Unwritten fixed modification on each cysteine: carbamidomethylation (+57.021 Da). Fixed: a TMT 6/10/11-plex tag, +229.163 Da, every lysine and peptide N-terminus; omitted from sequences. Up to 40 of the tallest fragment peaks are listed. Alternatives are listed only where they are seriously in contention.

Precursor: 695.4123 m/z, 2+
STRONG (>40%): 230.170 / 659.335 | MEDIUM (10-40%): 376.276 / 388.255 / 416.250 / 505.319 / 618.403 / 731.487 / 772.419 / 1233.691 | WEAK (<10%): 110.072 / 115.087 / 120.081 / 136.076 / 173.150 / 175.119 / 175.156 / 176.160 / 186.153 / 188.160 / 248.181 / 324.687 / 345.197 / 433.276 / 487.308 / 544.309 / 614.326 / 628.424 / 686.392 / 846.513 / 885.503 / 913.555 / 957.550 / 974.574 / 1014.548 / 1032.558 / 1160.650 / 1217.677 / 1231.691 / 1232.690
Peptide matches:
- WQDILEK: moderate
- WQDIIEK: very low
Explained peaks (first sequence): intact tag (230.170) | y1 (376.276) | a1 (388.255) | b1 (416.250) | y2-H2O (487.308) | y2 (505.319) | b2 (544.309) | y3 (618.403) | b3 (659.335) | y4 (731.487) | b4 (772.419) | y5 (846.513) | b5 (885.503) | y6-NH3 (957.550) | y6 (974.574) | b6 (1014.548)

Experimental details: Source species: Mus musculus. Enzymatic digestion was performed using trypsin. Instrument: Q Exactive, HCD.